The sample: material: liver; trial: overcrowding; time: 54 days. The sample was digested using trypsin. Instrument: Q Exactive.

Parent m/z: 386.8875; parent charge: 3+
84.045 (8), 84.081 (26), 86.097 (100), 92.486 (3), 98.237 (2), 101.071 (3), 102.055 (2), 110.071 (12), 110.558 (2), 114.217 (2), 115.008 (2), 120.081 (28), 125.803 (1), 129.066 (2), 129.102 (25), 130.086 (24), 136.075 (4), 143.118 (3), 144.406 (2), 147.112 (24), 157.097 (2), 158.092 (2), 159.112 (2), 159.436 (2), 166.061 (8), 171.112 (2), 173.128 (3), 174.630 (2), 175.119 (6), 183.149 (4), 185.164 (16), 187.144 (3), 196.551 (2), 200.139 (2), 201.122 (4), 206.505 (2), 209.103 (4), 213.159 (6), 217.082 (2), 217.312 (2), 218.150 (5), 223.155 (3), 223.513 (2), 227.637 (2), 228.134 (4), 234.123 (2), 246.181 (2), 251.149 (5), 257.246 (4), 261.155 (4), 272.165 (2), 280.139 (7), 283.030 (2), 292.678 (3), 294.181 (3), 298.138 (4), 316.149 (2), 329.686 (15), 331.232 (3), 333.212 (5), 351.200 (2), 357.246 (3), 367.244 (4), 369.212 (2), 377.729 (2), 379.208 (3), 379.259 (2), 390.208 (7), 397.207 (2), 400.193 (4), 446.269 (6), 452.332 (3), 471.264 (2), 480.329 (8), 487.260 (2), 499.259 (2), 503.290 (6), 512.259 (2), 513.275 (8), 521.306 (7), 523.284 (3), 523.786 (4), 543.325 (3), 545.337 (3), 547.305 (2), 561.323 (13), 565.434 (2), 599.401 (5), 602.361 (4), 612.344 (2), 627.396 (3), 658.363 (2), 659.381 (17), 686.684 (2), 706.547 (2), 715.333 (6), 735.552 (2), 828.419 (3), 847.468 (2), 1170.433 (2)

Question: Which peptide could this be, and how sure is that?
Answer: IARGDVTDLAK, 99%

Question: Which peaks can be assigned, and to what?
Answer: 147.112 is y1 | 218.150 is y2 | 331.232 is y3 | 547.305 is y5 | 523.284 is y10++ | 513.275 is b5 | 612.344 is b6 | 828.419 is b8 | 129.102 is y1-H2O | 130.086 is y1-NH3 | 200.139 is y2-H2O | 201.122 is y2-NH3 | 298.138 is internal-DVT-H2O | 316.149 is internal-DVT | 400.193 is internal-ARGD | 84.081 is immonium K-NH3 | 86.097 is immonium L/I

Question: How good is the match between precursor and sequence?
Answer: Error +0.2 ppm vs. calculated m/z 386.8874.